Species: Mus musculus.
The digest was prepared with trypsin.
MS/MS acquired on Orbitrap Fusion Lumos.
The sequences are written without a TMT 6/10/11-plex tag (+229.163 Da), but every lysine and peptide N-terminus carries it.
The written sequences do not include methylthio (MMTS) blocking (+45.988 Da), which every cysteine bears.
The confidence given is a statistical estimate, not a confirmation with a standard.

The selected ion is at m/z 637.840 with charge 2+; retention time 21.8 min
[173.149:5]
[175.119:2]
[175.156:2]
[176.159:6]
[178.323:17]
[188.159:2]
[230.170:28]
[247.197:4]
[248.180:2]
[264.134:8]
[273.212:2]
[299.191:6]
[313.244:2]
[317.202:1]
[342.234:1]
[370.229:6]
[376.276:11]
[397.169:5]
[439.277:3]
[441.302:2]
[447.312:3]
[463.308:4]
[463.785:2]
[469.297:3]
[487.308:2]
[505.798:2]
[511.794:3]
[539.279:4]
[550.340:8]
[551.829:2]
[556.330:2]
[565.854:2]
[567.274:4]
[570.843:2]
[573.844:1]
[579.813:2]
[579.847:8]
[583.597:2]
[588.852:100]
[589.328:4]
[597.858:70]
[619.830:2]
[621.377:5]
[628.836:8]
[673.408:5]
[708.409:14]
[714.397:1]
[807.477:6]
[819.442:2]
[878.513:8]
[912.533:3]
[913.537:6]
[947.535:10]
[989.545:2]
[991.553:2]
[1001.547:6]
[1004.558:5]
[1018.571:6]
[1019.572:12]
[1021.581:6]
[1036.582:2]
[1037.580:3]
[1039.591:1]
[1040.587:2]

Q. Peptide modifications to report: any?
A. Affirmative: phosphorylation on S1.

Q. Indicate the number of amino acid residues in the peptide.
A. 8 amino acid residues.

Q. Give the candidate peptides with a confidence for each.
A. S[Phospho]AVSASSK
Match confidence: 99%

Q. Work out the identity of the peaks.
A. cleaved tag = 230.170; b(2)-H3PO4 = 370.229; y(1) = 376.276; b(1) = 397.169; y(2) = 463.308; b(3)-H3PO4 = 469.297; a(3) = 539.279; y(3) = 550.340; b(4)-H3PO4 = 556.330; b(3) = 567.274; precursor-H3PO4^2+ = 588.852; y(4) = 621.377; precursor-H2O^2+ = 628.836; y(5) = 708.409; b(6)-H3PO4 = 714.397; y(6) = 807.477; y(7) = 878.513

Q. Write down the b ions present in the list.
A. b1 and b3.

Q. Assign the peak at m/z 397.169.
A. The peak at m/z 397.169 is the ion b(1), which here means the first residue (S), charge 1+.

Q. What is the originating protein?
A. Cytochrome b-c1 complex subunit 7 (Uqcrb, Q9D855), residues 5 to 12.